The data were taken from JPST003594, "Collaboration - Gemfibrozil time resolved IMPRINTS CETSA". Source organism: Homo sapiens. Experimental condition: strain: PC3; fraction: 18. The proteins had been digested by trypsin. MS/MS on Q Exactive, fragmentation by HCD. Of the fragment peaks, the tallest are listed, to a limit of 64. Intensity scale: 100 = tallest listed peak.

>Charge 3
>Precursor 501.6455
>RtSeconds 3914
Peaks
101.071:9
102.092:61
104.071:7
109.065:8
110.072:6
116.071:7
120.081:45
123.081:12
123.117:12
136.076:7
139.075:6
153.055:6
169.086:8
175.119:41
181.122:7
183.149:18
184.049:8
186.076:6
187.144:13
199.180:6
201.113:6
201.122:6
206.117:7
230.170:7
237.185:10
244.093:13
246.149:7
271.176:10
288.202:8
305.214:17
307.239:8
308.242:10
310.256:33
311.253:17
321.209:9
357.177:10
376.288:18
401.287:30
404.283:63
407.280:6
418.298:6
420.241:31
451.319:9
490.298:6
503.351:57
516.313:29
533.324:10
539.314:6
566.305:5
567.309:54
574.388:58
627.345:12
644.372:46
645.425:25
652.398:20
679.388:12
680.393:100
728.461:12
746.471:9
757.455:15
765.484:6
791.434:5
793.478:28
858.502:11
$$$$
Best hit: (tmtpro)-VVAATLQDIIR
Reliability: secure, 99%
PTMs: a TMTpro tag on the N-terminus | Elemental formula: C61[13C]7H120N16[15N]2O19 | Cleavages seen: 10 of 10 | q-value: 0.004 | Observed mass: 1501.915 Da | Stretches of unproven order: none
Labelled peaks: 404.283 (b1) | 574.388 (b3) | 503.351 (b2) | 644.372 (y5) | 175.119 (y1) | 401.287 (y3) | 516.313 (y4) | 645.425 (b4) | 376.288 (a1) | 305.214 (intact tag) | 757.455 (y6) | 627.345 (y5-NH3) | 728.461 (b5-H2O) | 858.502 (y7) | 271.176 (y2-NH3) | 357.177 (internal-LQD) | 746.471 (b5) | 101.071 (Imm-Q) | 288.202 (y2)